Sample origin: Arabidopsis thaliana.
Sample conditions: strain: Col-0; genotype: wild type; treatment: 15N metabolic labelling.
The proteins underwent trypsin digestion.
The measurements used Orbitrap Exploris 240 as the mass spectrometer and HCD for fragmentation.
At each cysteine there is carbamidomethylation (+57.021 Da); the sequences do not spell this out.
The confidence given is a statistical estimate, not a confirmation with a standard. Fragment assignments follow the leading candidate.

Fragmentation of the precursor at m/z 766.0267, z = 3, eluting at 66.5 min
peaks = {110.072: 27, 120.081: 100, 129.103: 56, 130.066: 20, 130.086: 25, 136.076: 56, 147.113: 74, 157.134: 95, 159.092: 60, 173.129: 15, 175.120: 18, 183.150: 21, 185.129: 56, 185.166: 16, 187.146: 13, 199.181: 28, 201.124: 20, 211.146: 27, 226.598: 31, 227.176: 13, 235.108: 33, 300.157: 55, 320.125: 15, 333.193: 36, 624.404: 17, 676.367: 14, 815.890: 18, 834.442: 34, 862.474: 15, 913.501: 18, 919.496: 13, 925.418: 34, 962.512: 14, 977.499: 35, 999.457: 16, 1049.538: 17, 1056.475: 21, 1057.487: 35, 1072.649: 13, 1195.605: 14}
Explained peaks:
147.11,y1
333.19,y2
676.37,y5
919.50,y7
1195.61,y9
925.42,y15++
1056.48,y17++
185.13,b2
300.16,b3
129.10,y1-H2O
130.09,y1-NH3
157.13,a2
320.13,internal-DFG
120.08,immonium F
136.08,immonium Y
159.09,immonium W
Interpretation: LADFGYSTDMFEKDTELWK (strong, 90%)
Modified residues: none; Molecular formula: C105H150N22O34S; Bonds covered: 8 of 18; Species: Arabidopsis thaliana; Neutral mass: 2295.058 Da; Residues the ladder does not order: L1-A2, G5-M10, F11-E12, K13-D14, T15-L17